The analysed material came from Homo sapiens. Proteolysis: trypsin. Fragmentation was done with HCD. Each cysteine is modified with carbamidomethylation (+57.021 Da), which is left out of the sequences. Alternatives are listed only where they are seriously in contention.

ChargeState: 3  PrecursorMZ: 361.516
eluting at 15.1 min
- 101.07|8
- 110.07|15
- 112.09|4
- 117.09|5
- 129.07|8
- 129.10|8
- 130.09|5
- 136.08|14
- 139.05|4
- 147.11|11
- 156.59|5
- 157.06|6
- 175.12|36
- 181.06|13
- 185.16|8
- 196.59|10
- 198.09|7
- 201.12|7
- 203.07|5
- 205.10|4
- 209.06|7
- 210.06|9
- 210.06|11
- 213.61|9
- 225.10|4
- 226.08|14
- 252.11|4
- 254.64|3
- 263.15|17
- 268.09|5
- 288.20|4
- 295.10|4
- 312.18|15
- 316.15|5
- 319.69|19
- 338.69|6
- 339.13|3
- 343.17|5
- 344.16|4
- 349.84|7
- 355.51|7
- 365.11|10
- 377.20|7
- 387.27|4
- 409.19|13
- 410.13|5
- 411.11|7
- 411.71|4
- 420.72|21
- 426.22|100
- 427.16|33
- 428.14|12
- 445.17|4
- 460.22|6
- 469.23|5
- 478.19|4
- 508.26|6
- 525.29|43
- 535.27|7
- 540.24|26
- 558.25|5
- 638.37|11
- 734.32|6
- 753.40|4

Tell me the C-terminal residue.
It is arginine (R).

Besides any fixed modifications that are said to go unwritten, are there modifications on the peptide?
None.

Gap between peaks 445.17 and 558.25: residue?
The observed gap, 113.08, agrees with the residue mass of leucine or isoleucine (L/I), 113.08.

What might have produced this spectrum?
QNSDLVNHR 0.99

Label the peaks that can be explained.
101.07 = a1; 110.07 = imm. H; 112.09 = imm. R-NH3; 156.59 = y2^2; 175.12 = y1; 203.07 = int SD; 205.10 = y3-NH3^2; 213.61 = y3^2; 225.10 = b2-H2O; 226.08 = b2-NH3; 252.11 = int NH; 254.64 = y4-NH3^2; 263.15 = y4^2; 312.18 = y2; 316.15 = int SDL; 319.69 = y5^2; 355.51 = precursor-H2O^3; 377.20 = y6^2; 409.19 = y3-NH3; 411.71 = y7-H2O^2; 420.72 = y7^2; 426.22 = y3; 427.16 = b4-H2O; 428.14 = b4-NH3; 445.17 = b4; 469.23 = y8-NH3^2; 508.26 = y4-NH3; 525.29 = y4; 540.24 = b5-H2O; 558.25 = b5; 638.37 = y5; 753.40 = y6

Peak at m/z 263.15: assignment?
m/z 263.15 = y4^2; the last 4 residues (VNHR), charge 2+.

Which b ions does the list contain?
b4 and b5.

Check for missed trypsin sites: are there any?
None present.

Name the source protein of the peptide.
Zinc finger protein 836 (ZNF836, Q6ZNA1), residues 285 to 293; number of other genes with the same peptide: 1.